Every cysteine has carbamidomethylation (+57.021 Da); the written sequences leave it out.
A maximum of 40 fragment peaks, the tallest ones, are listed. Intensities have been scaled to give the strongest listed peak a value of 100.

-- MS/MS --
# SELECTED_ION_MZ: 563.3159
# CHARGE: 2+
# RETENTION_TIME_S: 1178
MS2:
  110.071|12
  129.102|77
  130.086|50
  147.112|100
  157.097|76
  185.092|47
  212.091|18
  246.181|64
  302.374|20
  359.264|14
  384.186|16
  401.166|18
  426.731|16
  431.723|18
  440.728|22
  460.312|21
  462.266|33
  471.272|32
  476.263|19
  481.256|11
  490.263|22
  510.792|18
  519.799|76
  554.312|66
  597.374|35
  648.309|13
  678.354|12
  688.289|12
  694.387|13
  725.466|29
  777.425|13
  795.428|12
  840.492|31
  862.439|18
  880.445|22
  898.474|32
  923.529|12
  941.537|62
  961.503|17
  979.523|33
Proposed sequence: SPTDKHTLVK
Confidence: near certain
PTMs: none
Formula: C49H84N14O16
Monoisotopic mass: 1124.6190 Da
Precursor mass error: -1.5 ppm
Explained intensity: 86%
Cleavages seen: 9 of 9
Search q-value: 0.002
Observed mass: 1124.617 Da
Peptide ends: one end was not made by the enzyme
Residues the ladder does not order: none
Fragment assignments: 147.11 [y1], 246.18 [y2], 359.26 [y3], 460.31 [y4], 597.37 [y5], 725.47 [y6], 840.49 [y7], 941.54 [y8], 471.27 [y8²⁺], 519.80 [y9²⁺], 185.09 [b2], 401.17 [b4], 384.19 [b7²⁺], 880.45 [b8], 440.73 [b8²⁺], 979.52 [b9], 490.26 [b9²⁺], 129.10 [y1-H2O], 130.09 [y1-NH3], 923.53 [y8-H2O], 462.27 [y8-H2O²⁺], 510.79 [y9-H2O²⁺], 648.31 [b6-H2O], 862.44 [b8-H2O], 431.72 [b8-H2O²⁺], 961.50 [b9-H2O], 481.26 [b9-H2O²⁺], 157.10 [a2], 554.31 [parent-H2O²⁺], 110.07 [immonium H]

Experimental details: Species listed for the study: Mus musculus and Rattus norvegicus. Conditions of this sample: material: brain membrane fraction; treatment: none (input membranes); method: Q Exactive HF-X, HCD top25. Digestion was done with trypsin. Ions fragmented via HCD.